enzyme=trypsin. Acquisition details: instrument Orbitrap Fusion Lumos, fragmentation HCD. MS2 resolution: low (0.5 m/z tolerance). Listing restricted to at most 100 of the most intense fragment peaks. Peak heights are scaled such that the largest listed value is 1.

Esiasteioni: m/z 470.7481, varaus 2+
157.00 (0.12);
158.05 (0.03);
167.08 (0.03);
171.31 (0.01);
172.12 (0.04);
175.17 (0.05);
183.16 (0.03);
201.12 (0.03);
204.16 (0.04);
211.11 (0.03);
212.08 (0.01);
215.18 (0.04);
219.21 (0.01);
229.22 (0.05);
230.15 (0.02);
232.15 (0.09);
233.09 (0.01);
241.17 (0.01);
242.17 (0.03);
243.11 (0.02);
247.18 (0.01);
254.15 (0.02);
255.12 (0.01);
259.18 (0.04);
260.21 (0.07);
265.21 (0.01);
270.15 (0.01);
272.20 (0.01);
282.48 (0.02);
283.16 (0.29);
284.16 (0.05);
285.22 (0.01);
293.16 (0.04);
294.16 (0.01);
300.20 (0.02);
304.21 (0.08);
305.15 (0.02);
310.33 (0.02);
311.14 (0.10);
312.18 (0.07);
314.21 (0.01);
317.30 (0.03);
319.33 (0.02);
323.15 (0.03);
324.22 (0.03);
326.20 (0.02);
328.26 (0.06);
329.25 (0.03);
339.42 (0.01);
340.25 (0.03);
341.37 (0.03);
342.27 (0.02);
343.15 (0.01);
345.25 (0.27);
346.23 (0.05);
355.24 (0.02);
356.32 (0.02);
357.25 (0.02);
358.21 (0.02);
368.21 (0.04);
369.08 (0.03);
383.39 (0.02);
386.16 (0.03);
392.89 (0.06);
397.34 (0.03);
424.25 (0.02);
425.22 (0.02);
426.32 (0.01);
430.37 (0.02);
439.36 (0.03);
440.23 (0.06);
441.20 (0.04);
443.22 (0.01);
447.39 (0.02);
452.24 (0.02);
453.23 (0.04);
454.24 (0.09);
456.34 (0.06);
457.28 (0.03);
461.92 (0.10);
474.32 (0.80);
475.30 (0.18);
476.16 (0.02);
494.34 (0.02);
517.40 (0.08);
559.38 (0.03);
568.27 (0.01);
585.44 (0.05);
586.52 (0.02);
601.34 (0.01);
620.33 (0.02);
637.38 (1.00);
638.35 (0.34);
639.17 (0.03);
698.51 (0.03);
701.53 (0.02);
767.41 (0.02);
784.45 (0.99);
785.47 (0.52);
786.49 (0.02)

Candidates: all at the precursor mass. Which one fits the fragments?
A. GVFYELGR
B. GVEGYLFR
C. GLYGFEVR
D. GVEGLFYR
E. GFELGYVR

Answer: A

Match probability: 0.99
Fragment annotation: y1 at 175.17, y2 at 232.15, y3 at 345.25, y4 at 474.32, y5 at 637.38, y6 at 784.45, b2 at 157.00, b3 at 304.21, y2-NH3 at 215.18, y3-NH3 at 328.26, y4-H2O at 456.34, y5-NH3 at 620.33, y6-NH3 at 767.41, prec-H2O^2 at 461.92, y4 isotope at 475.30, y5 isotope at 638.35, y6 isotope at 785.47